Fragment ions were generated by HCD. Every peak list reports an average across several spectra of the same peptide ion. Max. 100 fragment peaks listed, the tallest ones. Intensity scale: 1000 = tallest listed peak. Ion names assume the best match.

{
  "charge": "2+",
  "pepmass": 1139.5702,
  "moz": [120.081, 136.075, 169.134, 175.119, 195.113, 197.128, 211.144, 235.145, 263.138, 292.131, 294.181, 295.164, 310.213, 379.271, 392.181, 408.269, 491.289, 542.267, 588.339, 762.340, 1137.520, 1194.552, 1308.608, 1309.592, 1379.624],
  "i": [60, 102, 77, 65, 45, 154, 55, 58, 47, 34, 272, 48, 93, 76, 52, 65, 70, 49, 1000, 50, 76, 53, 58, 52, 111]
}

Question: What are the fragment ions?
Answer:
immonium F 120.08
immonium Y 136.08
int(PV-CO) 169.13
int(PP) 195.11
int(PV) 197.13
int(IP) 211.14
b2 292.13
int(PPV) 294.18
y2 295.16
int(PVL) 310.21
y4 491.29
y5 588.34
b5 762.34
b8 1137.52
b9 1194.55
b11 1379.62

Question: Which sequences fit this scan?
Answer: YQFWHDFLGNAPTIPPVLY
Estimated confidence: very high, 99%